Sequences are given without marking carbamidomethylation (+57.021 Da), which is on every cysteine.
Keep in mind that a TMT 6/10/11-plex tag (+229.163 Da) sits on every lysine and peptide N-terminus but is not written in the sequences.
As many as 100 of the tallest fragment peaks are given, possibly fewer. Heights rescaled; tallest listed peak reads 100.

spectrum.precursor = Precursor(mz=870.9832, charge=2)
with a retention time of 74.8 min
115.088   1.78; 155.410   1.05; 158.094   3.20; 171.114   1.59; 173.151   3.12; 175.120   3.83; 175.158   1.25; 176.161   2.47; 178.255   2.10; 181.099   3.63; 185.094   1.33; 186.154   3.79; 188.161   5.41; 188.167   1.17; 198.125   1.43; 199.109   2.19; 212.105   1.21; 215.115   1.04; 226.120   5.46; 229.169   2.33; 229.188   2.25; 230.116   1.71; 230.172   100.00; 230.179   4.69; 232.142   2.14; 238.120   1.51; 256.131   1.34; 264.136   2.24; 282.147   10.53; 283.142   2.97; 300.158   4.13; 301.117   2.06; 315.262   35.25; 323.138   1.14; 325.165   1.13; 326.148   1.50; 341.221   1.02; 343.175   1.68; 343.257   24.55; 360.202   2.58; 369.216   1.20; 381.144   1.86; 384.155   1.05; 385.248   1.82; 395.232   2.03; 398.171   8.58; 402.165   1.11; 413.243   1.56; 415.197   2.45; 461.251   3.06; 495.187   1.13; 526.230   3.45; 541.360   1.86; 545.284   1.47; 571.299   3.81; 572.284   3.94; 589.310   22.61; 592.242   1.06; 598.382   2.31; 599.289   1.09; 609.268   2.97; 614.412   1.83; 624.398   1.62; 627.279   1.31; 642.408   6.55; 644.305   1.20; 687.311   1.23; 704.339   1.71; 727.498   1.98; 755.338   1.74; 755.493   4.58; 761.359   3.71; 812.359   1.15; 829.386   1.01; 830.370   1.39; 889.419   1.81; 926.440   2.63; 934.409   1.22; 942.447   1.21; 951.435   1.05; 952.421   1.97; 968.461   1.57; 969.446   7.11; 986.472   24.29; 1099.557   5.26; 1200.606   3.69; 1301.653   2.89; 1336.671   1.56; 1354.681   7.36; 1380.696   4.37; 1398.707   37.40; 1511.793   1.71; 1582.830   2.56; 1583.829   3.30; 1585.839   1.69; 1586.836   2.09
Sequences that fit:
#1 IPTTLPQGDQTQGR: confident, 99%
Chemical formula: C71[13C]4H126N21[15N]O25 | Monoisotopic mass: 1739.9369 Da | Matched intensity: 80% | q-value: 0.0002 | Protein: Phenylalanine--tRNA ligase beta subunit (pheT, B8G0L9) | Species: Desulfitobacterium hafniense | Order not shown by the fragments: none
What each peak is: 158.094 y1-17, 171.114 int PT-28, 175.120 y1, 181.099 int PT-18, 198.125 int PQ-28, 199.109 int PT, 212.105 int QT-18, 215.115 y2-17, 226.120 int PQ, 230.116 int QT, 230.172 cleaved tag, 232.142 y2, 282.147 int PTT-18, 283.142 int PQG, 300.158 int PTT, 301.117 int QGD, 315.262 a1, 343.175 y3-17, 343.257 b1, 360.202 y3, 398.171 int PQGD, 402.165 int GDQT, 413.243 int PTTL, 415.197 int QTQG, 461.251 y4, 526.230 int PQGDQ, 541.360 b3, 571.299 y5-18, 572.284 y5-17, 589.310 y5, 614.412 a4, 624.398 b4-18, 627.279 int PQGDQT, 642.408 b4, 687.311 y6-17, 704.339 y6, 727.498 a5, 755.493 b5, 761.359 y7, 889.419 y8, 968.461 y9-18, 969.446 y9-17, 986.472 y9, 1099.557 y10, 1200.606 y11, 1301.653 y12, 1380.696 y13-18, 1398.707 y13

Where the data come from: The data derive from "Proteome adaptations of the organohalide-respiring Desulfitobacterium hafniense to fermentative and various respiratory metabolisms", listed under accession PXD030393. Material from Desulfitobacterium hafniense DCB-2 was analysed. Sample conditions: strain: DCB-2; material: cells; extract: OFF-Gel peptide fraction; fraction: 07. Proteolysis: trypsin. For these measurements the instrument was Orbitrap Fusion Lumos and fragmentation was done by HCD.